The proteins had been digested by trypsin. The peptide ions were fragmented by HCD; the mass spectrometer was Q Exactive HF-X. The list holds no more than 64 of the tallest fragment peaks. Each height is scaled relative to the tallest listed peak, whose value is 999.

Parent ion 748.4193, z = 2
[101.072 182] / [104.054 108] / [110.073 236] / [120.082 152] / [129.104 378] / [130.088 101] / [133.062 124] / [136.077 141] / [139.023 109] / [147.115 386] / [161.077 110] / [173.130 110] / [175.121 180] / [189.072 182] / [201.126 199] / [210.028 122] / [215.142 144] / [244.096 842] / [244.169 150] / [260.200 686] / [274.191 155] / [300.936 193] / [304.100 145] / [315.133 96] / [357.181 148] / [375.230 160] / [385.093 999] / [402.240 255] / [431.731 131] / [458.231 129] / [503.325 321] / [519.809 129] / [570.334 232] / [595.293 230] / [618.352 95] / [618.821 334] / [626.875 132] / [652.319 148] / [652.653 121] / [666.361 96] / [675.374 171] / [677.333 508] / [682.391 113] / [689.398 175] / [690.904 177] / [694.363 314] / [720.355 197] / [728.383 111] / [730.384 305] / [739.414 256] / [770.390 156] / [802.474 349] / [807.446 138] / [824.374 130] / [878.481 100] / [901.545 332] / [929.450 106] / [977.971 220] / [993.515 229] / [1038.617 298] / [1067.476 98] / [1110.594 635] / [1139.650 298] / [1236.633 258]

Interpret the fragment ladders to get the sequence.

The neutral mass calculated from the precursor m/z 748.4193 and charge 2+ is 1494.824 Da.

Start at 19.018 (water plus a proton) and follow the y series from the C-terminus:
y1 147.115: +128.097 = K
y2 260.200: +113.085 = L/I
y3 375.230: +115.030 = D
y4 503.325: +128.095 = K
y5 618.352: +115.027 = D
y6 689.398: +71.046 = A
y7 802.474: +113.076 = L/I
y8 901.545: +99.071 = V
y9 1038.617: +137.072 = H
y10 1139.650: +101.033 = T
Gap between the last y ion and the whole peptide (MH+): 356.18 = residues not identified by this step

Series: b; read from: N-terminus; start: a proton (1.007):
b2 244.096: +243.089 = maybe D + Q, or E + N, or G + W; order not shown
b3 357.181: +113.085 = L/I
b4 458.231: +101.050 = T
b5 595.293: +137.062 = H
b6 694.363: +99.070 = V
b7 807.446: +113.083 = L/I
b8 878.481: +71.035 = A
b9 993.515: +115.034 = D
b11 1236.633: +243.118 = maybe D + K, or G + W, or R + S; order not shown
Step from the last b ion to MH+ less water: 241.19 = maybe K + L/I; order not shown

From these steps alone: {243.089}LTHVLADKDLK. Any L could be I.

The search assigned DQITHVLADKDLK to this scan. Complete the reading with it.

DQ accounts for the 243.089 gap (calc. 243.086).
The peptide's calculated mass is 1494.804 Da.

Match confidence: 0.99
Labelled peaks: [(244.096, "b2"), (260.200, "y2"), (677.333, "b6-NH3"), (147.115, "y1"), (129.104, "y1-H2O"), (802.474, "y7"), (618.821, "b11++"), (901.545, "y8"), (503.325, "y4"), (694.363, "b6"), (1139.650, "y10"), (1038.617, "y9"), (1236.633, "b11"), (739.414, "parent-H2O++"), (110.073, "immonium H"), (570.334, "y10++"), (595.293, "b5"), (993.515, "b9"), (101.072, "immonium Q"), (690.904, "y12++"), (689.398, "y6"), (675.374, "b12++"), (375.230, "y3"), (357.181, "b3"), (215.142, "int. IT"), (807.446, "b7"), (626.875, "y11++"), (458.231, "b4"), (519.809, "y9++"), (682.391, "y12-NH3++"), (130.088, "y1-NH3"), (878.481, "b8"), (666.361, "b12-H2O++"), (618.352, "y5")]